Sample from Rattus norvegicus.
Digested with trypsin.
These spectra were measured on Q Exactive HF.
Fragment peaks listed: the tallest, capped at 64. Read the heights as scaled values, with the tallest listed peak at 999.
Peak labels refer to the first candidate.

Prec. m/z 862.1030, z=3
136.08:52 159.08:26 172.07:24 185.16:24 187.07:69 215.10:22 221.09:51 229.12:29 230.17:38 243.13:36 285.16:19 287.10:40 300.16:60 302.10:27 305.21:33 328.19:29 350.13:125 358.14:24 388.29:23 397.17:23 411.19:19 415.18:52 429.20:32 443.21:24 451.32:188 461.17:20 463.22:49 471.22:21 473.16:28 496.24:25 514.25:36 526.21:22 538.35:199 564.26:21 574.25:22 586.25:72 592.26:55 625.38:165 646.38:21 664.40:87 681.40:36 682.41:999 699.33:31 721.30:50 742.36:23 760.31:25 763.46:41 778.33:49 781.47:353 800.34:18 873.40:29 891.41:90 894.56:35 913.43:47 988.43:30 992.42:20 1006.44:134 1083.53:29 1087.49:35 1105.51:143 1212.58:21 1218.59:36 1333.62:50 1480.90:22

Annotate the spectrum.
y1 +K(+304.21) 451.32
y2 +S 538.35
y3 +S 625.38
y4 +G 682.41
y5 +V 781.47
y6 +L 894.56
b2 +YG 221.09
b3 +E 350.13
b4 +L 463.22
b5 +E 592.26
b6 +E 721.30
b7 +G 778.33
b8 +I 891.41
b9 +D 1006.44
b10 +V 1105.51
b11 +L 1218.59
b12 +D 1333.62
y4-H2O 664.40
y5-H2O 763.46
b5-H2O 574.25
b7-H2O 760.31
b8-H2O 873.40
b9-H2O 988.43
b10-H2O 1087.49
a5 564.26
int. GE-CO 159.08
int. GN 172.07
int. GE 187.07
int. DV 215.10
int. ID 229.12
int. EL 243.13
int. GNL 285.16
int. DGN 287.10
int. GEL 300.16
int. DAD 302.10
int. IDV 328.19
int. ADGN 358.14
int. EGID 415.18
int. GELE 429.20
int. DVLD 443.21
Y immonium 136.08
tag ion 305.21

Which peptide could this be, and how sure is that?
YGELEEGIDVLDADGNLVGSSK(+304.21)
Match confidence: 99%

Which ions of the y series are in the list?
y1, y2, y3, y4, y5 and y6.